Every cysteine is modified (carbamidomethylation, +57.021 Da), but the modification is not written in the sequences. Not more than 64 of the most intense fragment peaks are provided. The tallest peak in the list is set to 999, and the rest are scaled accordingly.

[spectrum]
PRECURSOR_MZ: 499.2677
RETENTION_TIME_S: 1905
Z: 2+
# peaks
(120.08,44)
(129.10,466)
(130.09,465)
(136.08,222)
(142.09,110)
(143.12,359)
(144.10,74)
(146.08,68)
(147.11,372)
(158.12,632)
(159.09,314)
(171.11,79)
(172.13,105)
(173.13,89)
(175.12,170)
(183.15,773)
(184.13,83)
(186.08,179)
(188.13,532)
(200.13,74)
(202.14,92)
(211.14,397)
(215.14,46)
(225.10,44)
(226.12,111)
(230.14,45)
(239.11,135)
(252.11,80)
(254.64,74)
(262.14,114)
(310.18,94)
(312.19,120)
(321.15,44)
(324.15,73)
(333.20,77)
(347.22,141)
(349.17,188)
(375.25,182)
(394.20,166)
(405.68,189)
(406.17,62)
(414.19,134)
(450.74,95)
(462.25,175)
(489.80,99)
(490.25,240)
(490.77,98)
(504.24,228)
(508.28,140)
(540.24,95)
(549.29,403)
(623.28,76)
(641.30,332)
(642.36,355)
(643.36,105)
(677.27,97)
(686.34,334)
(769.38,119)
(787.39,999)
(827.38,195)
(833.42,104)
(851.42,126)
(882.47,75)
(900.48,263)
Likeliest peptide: PLTHSLSDK (very strong, 99%)
Chemical formula: C43H72N12O15
Monoisotopic mass: 996.5240 Da
Error: -3.2 ppm
Cleavages seen: 8 of 8
From protein: PHD finger protein 3 (PHF3, Q92576)
Protein positions: 591-599
Protein's organism: Homo sapiens
Observed mass: 996.521 Da
Fragment ions:
y1-H2O 129.10
y1-NH3 130.09
y1 147.11
a2 183.15
b2 211.14
LT internal 215.14
HS internal 225.10
TH internal 239.11
y2 262.14
b3 312.19
y3 349.17
y7^2 394.20
y8^2 450.74
y4 462.25
y5 549.29
y6 686.34
y7-H2O 769.38
y7 787.39
b8-H2O 833.42
b8 851.42
y8-H2O 882.47
y8 900.48

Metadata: The analysed material came from Homo sapiens. Sample details: run type: fraction series; strain: HEK293; material: cells; dose: 250 µg peptide; fraction: 06. Enzymatic digestion was performed using trypsin. MS/MS fragmentation: HCD.